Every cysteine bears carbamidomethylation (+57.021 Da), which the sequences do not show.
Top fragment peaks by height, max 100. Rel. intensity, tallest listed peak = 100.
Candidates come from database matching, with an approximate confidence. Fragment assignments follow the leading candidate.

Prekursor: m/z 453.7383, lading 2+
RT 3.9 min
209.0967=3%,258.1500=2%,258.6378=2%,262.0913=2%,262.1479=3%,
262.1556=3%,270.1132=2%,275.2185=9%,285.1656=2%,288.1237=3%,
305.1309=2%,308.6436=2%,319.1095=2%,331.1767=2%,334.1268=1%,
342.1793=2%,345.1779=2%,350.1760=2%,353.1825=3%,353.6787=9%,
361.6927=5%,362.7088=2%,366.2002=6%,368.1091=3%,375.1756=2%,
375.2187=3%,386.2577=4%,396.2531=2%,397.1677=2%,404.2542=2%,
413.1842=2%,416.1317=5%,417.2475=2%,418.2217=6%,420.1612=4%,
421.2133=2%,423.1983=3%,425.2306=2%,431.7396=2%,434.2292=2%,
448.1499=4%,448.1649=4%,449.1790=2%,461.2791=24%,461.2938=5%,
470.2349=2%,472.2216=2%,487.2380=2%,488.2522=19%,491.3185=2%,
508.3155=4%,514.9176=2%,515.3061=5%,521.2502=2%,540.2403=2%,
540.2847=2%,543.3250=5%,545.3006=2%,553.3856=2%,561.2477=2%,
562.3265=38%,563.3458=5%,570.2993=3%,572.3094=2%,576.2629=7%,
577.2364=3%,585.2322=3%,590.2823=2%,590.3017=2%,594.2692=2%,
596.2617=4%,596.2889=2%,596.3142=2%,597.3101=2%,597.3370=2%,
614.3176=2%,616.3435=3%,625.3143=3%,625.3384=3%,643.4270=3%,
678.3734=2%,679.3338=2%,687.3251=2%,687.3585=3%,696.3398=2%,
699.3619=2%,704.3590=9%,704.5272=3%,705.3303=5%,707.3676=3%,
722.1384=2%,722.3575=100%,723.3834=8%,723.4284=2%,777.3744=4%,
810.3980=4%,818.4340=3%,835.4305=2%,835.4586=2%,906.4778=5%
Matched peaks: y3 +EKK (404.2542), y4 +G (461.2791), y5 +T (562.3265), y6 +C (722.3575), y7 +L (835.4305), y7++ (418.2217), y5-NH3 (545.3006), y6-H2O (704.3590), y6-NH3 (705.3303), parent (906.4778), internal-TGE-H2O (270.1132), internal-TGE (288.1237), internal-CTG (319.1095), internal-LCT (375.1756)
Sequence: ALCTGEKK
Certainty: confident
Formula: C37H67N11O13S; Mass error: -2.2 ppm; Matched intensity: 43%; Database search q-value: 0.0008; Neutral mass: 905.462 Da; Order not fixed by the main ion series: E6-K8

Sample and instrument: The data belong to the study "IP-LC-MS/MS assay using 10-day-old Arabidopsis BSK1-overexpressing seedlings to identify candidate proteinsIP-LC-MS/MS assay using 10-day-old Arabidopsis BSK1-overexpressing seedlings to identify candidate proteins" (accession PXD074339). This one is from Arabidopsis thaliana. Sample details: material: seedlings; time: 10 days; extract: anti-GFP immunoprecipitation. Digest: trypsin. Mass spectrometer timsTOF Pro, fragmentation CID.